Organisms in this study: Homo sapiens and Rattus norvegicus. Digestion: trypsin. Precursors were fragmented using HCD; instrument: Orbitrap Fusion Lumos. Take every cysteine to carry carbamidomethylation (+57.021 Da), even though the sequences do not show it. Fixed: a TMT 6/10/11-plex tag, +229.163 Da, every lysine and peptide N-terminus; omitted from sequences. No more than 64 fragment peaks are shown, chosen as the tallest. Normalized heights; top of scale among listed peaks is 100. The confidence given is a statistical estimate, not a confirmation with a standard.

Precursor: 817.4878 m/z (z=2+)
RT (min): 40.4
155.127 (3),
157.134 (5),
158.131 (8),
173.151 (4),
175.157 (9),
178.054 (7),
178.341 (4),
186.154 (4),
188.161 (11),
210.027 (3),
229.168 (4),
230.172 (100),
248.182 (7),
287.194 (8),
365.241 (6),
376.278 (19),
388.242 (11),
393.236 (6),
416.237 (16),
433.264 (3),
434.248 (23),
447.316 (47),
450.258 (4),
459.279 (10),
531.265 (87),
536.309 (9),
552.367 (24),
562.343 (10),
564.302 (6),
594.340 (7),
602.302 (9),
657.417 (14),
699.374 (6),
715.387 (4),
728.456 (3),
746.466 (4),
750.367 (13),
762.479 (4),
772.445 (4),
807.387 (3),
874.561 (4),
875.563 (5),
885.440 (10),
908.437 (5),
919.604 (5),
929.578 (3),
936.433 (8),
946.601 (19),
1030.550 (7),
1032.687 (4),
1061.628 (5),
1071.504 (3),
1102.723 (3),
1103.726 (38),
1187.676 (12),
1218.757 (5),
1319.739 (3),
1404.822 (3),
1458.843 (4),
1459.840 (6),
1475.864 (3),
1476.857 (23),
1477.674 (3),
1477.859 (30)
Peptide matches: {"GEN[Deamidated]ALKDAK": "confident"}
Mods: deamidation on N3 | Elemental formula: C63[13C]12H127N14[15N]3O22 | Calculated monoisotopic mass: 1632.9655 Da | Precursor error: -2.7 ppm | Intensity explained: 56% | Backbone bonds with an ion: 8 of 8
Fragment matches:
230.172: intact tag
531.265: b3
447.316: y2
1103.726: y6
552.367: y6^2
376.278: y1
416.237: b2
657.417: internal-N[Deamidated]ALK
1187.676: b7
388.242: a2
562.343: y3
602.302: b4
287.194: b1
594.340: b7^2
1218.757: y7
919.604: y4
1032.687: y5
715.387: b5